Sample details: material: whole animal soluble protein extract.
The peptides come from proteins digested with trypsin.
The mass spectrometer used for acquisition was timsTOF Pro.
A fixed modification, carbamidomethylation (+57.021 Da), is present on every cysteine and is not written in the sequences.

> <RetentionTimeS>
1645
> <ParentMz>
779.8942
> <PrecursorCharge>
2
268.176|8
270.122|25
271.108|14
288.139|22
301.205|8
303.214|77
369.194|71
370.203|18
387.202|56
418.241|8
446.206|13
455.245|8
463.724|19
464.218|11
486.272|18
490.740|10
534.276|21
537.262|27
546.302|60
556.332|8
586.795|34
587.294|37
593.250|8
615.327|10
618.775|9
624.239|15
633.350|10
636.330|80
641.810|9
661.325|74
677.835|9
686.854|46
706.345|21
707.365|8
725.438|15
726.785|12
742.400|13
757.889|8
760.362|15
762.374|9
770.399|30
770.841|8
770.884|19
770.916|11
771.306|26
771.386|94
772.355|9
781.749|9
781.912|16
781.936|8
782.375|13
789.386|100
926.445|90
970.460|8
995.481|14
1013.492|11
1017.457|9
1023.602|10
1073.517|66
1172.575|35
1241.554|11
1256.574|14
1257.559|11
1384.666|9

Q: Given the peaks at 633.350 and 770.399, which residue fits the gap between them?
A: The peaks are 137.049 apart, matching histidine (H) with residue mass 137.059.

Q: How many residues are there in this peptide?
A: It has 12 residues.

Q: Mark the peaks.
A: {"270.122": "b2-18", "288.139": "b2", "303.214": "y2", "369.194": "b3-18", "387.202": "b3", "418.241": "y3", "463.724": "y7^2", "486.272": "b4", "537.262": "y8^2", "546.302": "y4", "586.795": "y9^2", "587.294": "y9^2 isotope", "615.327": "b5-18", "633.350": "b5", "636.330": "y10^2", "661.325": "y5", "686.854": "y11^2", "742.400": "a6", "770.399": "b6", "770.884": "parent-18^2", "771.386": "parent-17^2", "772.355": "y6-17", "789.386": "y6", "926.445": "y7", "995.481": "b8-18", "1013.492": "b8", "1073.517": "y8", "1172.575": "y9", "1256.574": "b10", "1384.666": "b11"}

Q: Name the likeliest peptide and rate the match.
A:
1. WTVVFHQDQDKR: firm

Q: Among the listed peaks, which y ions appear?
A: y2, y3, y4, y5, y6, y7, y8, y9, y10 and y11.

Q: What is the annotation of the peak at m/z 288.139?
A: m/z 288.139 corresponds to b2, i.e. the first 2 residues (WT), charge 1+.